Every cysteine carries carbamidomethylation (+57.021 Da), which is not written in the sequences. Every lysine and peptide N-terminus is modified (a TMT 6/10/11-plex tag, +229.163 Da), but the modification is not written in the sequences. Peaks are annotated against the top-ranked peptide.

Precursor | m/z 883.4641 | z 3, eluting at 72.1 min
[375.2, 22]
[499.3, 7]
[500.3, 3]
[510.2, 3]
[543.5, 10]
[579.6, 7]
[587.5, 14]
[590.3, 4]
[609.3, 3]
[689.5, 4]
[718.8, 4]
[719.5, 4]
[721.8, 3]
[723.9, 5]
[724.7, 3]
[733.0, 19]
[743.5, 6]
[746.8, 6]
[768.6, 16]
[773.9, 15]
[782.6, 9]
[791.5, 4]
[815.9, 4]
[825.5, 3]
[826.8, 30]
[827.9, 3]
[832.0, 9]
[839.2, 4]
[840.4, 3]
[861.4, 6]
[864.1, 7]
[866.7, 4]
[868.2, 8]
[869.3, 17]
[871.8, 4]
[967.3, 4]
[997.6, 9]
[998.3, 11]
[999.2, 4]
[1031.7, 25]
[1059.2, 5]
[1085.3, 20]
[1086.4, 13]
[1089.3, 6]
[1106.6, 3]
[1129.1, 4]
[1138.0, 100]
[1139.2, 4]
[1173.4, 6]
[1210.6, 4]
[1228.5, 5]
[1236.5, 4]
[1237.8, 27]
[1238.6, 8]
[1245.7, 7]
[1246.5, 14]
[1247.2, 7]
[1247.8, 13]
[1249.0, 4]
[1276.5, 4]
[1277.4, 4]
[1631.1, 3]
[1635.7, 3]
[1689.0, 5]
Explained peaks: no assignments
Match: unknown

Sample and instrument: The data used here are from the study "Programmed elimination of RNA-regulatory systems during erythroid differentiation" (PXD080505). Organisms in this study: Homo sapiens and Mus musculus. The study asks how the CTLH (GID) ubiquitin ligase complex, directed by YPEL5, eliminates RNA-regulatory proteins during late erythropoiesis. These runs are the 12 basic reversed-phase fractions of one TMT-multiplexed proteomics experiment on sorted blood reticulocytes, apparently comparing mice deficient in UBE2H or MAEA (CTLH pathway components) with controls. Sample details: material: sorted blood reticulocytes; method: TMT multiplexed, SPS-MS3 with FAIMS; fraction: BPRP fraction 12. Peptides were generated by digestion with trypsin. Fragmentation was carried out by CID. Expect fragment mass errors of up to 0.5 m/z.